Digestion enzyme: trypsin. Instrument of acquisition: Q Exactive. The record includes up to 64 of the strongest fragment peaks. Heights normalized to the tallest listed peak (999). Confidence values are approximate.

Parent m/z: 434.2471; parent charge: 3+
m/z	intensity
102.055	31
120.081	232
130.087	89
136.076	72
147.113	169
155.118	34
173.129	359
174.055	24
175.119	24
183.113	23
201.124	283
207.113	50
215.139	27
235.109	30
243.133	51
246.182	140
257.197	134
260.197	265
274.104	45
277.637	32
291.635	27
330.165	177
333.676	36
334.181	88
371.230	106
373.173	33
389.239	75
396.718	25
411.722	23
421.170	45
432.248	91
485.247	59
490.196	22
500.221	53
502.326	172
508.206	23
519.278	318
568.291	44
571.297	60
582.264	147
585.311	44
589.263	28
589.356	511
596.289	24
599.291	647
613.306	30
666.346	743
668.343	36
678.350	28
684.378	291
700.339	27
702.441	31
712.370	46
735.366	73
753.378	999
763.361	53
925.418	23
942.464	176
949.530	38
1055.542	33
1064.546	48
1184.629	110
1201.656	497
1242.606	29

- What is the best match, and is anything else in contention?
  VNRDNISLEIK
Probability: 99%

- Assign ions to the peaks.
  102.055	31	Imm-E
120.081	232	unknown
130.087	89	y1-NH3
136.076	72	unknown
147.113	169	y1
155.118	34	unknown
173.129	359	unknown
174.055	24	unknown
175.119	24	unknown
183.113	23	unknown
201.124	283	unknown
207.113	50	unknown
215.139	27	unknown
235.109	30	unknown
243.133	51	unknown
246.182	140	unknown
257.197	134	unknown
260.197	265	y2
274.104	45	unknown
277.637	32	unknown
291.635	27	b5-NH3 2+
330.165	177	SLE internal
333.676	36	unknown
334.181	88	unknown
371.230	106	y3-H2O
373.173	33	unknown
389.239	75	y3
396.718	25	unknown
411.722	23	unknown
421.170	45	unknown
432.248	91	unknown
485.247	59	b4
490.196	22	unknown
500.221	53	NRDN internal
502.326	172	y4
508.206	23	unknown
519.278	318	unknown
568.291	44	unknown
571.297	60	a5
582.264	147	b5-NH3
585.311	44	unknown
589.263	28	unknown
589.356	511	y5
596.289	24	unknown
599.291	647	b5
613.306	30	unknown
666.346	743	unknown
668.343	36	unknown
678.350	28	unknown
684.378	291	a6
700.339	27	unknown
702.441	31	y6
712.370	46	b6
735.366	73	unknown
753.378	999	unknown
763.361	53	unknown
925.418	23	unknown
942.464	176	unknown
949.530	38	unknown
1055.542	33	unknown
1064.546	48	unknown
1184.629	110	y10-NH3
1201.656	497	y10
1242.606	29	unknown